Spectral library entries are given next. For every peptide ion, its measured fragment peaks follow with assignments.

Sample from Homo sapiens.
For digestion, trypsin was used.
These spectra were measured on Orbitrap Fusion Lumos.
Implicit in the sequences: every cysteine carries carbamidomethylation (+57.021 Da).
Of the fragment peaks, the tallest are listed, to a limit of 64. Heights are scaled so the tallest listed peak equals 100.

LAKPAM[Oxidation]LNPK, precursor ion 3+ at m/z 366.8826
[101.070,2.7]
[102.054,3.2]
[110.071,21.7]
[112.086,3.0]
[120.080,5.2]
[129.102,100.0] y_1-H2O
[130.086,3.1] y_1-NH3
[136.075,4.8]
[141.101,4.3]
[143.081,9.3]
[143.118,12.7]
[147.112,6.5] y_1
[156.076,2.9]
[157.133,8.8] a_2
[158.091,3.6]
[169.096,3.7]
[171.112,7.6]
[173.127,2.6]
[175.118,20.3]
[181.096,2.5]
[183.112,4.9]
[185.128,3.6] b_2
[192.038,3.3]
[200.139,13.0]
[201.123,2.6]
[212.102,3.7]
[221.103,3.6]
[226.154,4.7] y_2-H2O
[240.096,2.5]
[244.166,13.2] y_2
[254.151,2.2]
[266.159,2.7]
[272.171,2.9]
[275.122,2.2]
[284.008,2.2]
[303.143,2.3]
[316.131,4.7] internal-PAM[Oxidation]
[338.803,4.7]
[341.144,4.3]
[358.205,5.0] y_3
[361.712,11.2] y_7-CH4SO^2
[369.140,11.5]
[375.236,8.6]
[393.711,27.6] y_7^2
[403.228,2.5]
[429.219,2.7]
[434.236,2.3]
[450.175,9.1]
[457.758,4.2] y_8^2
[471.284,4.8] y_4
[479.257,4.1]
[486.264,4.8]
[504.275,13.1]
[543.255,8.4] internal-PAM[Oxidation]LN
[554.327,5.5] y_5-CH4SO
[563.258,29.2]
[618.323,5.5] y_5
[625.364,4.7] y_6-CH4SO
[632.369,2.8]
[634.294,20.2]
[689.361,9.9] y_6
[705.391,2.6]
[722.416,31.7] y_7-CH4SO
[786.414,44.7] y_7
Certainty: 0.99

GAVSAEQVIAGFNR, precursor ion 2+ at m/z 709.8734
[120.080,9.9] F immonium
[129.101,6.2]
[136.075,5.4]
[141.065,4.6] internal-SA-H2O
[147.111,6.7]
[159.075,9.5] internal-SA
[175.118,11.6] y_1
[178.053,4.9]
[178.360,8.5]
[183.111,9.6]
[187.106,9.5] internal-VS
[198.086,4.5]
[200.138,5.6] a_3
[210.024,4.2]
[215.138,5.6]
[228.133,22.0] b_3
[240.097,5.1] internal-EQ-H2O
[258.108,7.3] internal-EQ
[269.124,20.5]
[272.134,4.5] y_2-NH3
[287.134,5.2]
[288.119,6.1] internal-SAE
[289.161,14.6] y_2
[297.154,7.5] b_4-H2O
[306.113,4.1]
[315.165,13.8] b_4
[329.145,5.4] internal-AEQ
[339.165,6.4]
[358.205,5.1] a_5
[368.194,10.6] b_5-H2O
[386.203,10.3] b_5
[398.165,10.1]
[416.177,15.8] internal-SAEQ
[436.229,9.4] y_3
[437.748,5.0]
[493.250,59.1] y_4
[497.231,7.5] b_6-H2O
[515.245,17.5] b_6
[541.269,4.8]
[564.286,66.4] y_5
[595.318,4.3]
[625.292,6.2] b_7-H2O
[626.286,5.1]
[628.327,4.2]
[643.303,11.3] b_7
[657.337,7.2]
[658.383,7.2]
[677.370,100.0] y_6
[701.347,5.4]
[724.360,4.4] b_8-H2O
[742.374,9.8] b_8
[756.386,4.1]
[771.473,6.0]
[776.440,58.4] y_7
[886.482,4.0]
[887.475,9.3] y_8-NH3
[904.497,70.9] y_8
[1015.535,6.0] y_9-H2O
[1016.504,5.2] y_9-NH3
[1033.539,72.8] y_9
[1104.578,42.5] y_10
[1173.601,7.3] y_11-H2O
[1174.589,5.3] y_11-NH3
[1191.612,64.6] y_11
Certainty: 0.99

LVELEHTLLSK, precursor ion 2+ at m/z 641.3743
[110.071,3.3] H immonium
[129.102,13.8] y_1-H2O
[130.086,7.9] y_1-NH3
[136.075,6.1]
[147.112,13.0] y_1
[173.128,3.2]
[175.118,6.7]
[178.336,4.5]
[185.164,100.0] a_2
[213.159,46.5] b_2
[215.138,6.0] internal-TL
[216.133,5.3] y_2-H2O
[229.117,5.7] internal-VE
[234.144,30.6] y_2
[243.134,5.9] internal-EL
[270.145,6.7]
[298.140,4.8]
[342.201,32.9] b_3
[347.230,9.1] y_3
[455.287,5.0] b_4
[456.293,9.9]
[460.313,6.8] y_4
[470.776,10.9] y_8^2
[483.221,8.7]
[483.293,3.4]
[517.284,4.1]
[526.292,29.9] y_9-H2O^2
[535.297,34.1] y_9^2
[561.357,14.6] y_5
[576.318,3.9] y_10-NH3^2
[584.831,32.3] y_10^2
[594.324,7.0]
[623.347,3.7]
[632.369,10.4] parent-H2O^2
[680.410,4.6] y_6-H2O
[685.428,11.5]
[698.416,28.6] y_6
[705.359,7.2]
[721.389,3.4] b_6
[723.370,6.0]
[804.430,3.5] b_7-H2O
[809.459,7.4] y_7-H2O
[818.443,5.6]
[822.437,9.2] b_7
[823.430,3.3]
[827.459,36.9] y_7
[833.505,4.8]
[836.443,10.1]
[855.539,15.7]
[905.477,3.3]
[917.506,8.8] b_8-H2O
[922.530,3.3] y_8-H2O
[923.482,3.7]
[924.469,3.8]
[935.512,14.8] b_8
[940.545,37.5] y_8
[983.615,4.0]
[989.592,6.6]
[1048.597,13.3] b_9
[1051.577,23.1] y_9-H2O
[1069.585,91.1] y_9
[1117.615,5.1] b_10-H2O
[1153.619,3.5]
[1168.659,9.0] y_10
Certainty: 0.99

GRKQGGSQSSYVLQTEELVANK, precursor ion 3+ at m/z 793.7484
[101.070,13.5] Q immonium
[129.102,29.7] y_1-H2O
[136.076,27.8] Y immonium
[147.075,15.1]
[147.111,15.2] y_1
[175.117,17.8]
[242.148,14.6] internal-LQ
[261.156,31.4] y_2
[332.193,63.3] y_3
[360.136,14.6]
[371.190,17.3]
[400.212,11.2] b_8^2
[431.261,30.7] y_4
[473.227,14.4] internal-TEEL
[478.236,20.7] b_10-H2O^2
[478.732,13.8] b_10-NH3^2
[487.239,14.3] b_10^2
[507.261,12.0] y_9-H2O^2
[534.250,18.6]
[544.339,19.5] y_5
[550.762,11.5]
[551.258,17.9]
[554.779,43.3]
[559.773,25.8] b_11-H2O^2
[560.271,28.3] b_11-NH3^2
[568.775,48.5] b_11^2
[569.270,16.6]
[601.280,15.3]
[604.309,40.1]
[609.295,16.5] b_12-H2O^2
[618.310,64.6] b_12^2
[660.847,13.0]
[664.820,13.5]
[673.376,17.2] y_6
[674.851,38.6] b_13^2
[683.344,14.7]
[738.871,24.7] b_14^2
[740.365,20.9]
[763.350,13.1]
[772.372,11.6]
[775.369,21.7]
[776.374,23.0]
[785.357,24.3]
[799.403,15.3] b_8
[802.433,35.9] y_7
[886.435,14.9] b_9
[903.477,100.0] y_8
[973.470,21.3] b_10
[1013.512,19.8] y_9-H2O
[1014.511,40.5] y_9-NH3
[1031.534,49.4] y_9
[1108.533,15.4] b_21-NH3^2
[1109.549,16.1]
[1136.536,29.5] b_11
[1144.622,97.5] y_10
[1146.610,18.2]
[1157.532,15.7]
[1207.597,20.2]
[1235.617,34.3] b_12
[1236.642,26.5]
[1243.704,27.5] y_11
[1244.650,16.7]
[1348.669,19.5]
[1367.615,11.9]
Certainty: 0.99